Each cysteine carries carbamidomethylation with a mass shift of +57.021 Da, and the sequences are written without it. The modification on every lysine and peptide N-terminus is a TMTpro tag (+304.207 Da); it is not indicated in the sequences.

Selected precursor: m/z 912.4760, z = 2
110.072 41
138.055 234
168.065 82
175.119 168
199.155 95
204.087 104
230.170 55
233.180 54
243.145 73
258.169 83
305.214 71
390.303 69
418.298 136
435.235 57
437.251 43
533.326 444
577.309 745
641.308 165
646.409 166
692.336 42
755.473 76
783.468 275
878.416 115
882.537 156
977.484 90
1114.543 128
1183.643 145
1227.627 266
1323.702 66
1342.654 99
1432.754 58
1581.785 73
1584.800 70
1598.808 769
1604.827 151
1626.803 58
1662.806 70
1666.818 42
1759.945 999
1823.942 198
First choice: LDIHVWDGM[Oxidation]YVR
Chance of being right: 99%
Modifications: oxidation on M9 | Theoretical neutral mass: 1822.9361 Da | Error: +0.7 ppm | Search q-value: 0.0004 | Species: Python bivittatus
Fragment assignments: y1 = 175.119 | y3 = 437.251 | y5 = 641.308 | b1 = 418.298 | b2 = 533.326 | b3 = 646.409 | b4 = 783.468 | b5 = 882.537 | b7 = 1183.643 | y5-64 = 577.309 | y6-64 = 692.336 | y7-64 = 878.416 | y8-64 = 977.484 | y9-64 = 1114.543 | y10-64 = 1227.627 | y11-64 = 1342.654 | b9-64 = 1323.702 | a1 = 390.303 | a4 = 755.473 | precursor = 1823.942 | immonium H = 110.072 | intact tag = 305.214

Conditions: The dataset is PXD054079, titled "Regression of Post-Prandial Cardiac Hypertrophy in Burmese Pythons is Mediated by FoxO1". This sample is of Python bivittatus origin. Sample conditions: material: heart ventricle tissue; mixed: pooled feeding timepoints (TMT multiplex). The digest was prepared with trypsin. The mass spectrometer was Q Exactive HF-X. Multiply charged fragments may be listed at their singly charged m/z, since the data were charge-deconvoluted.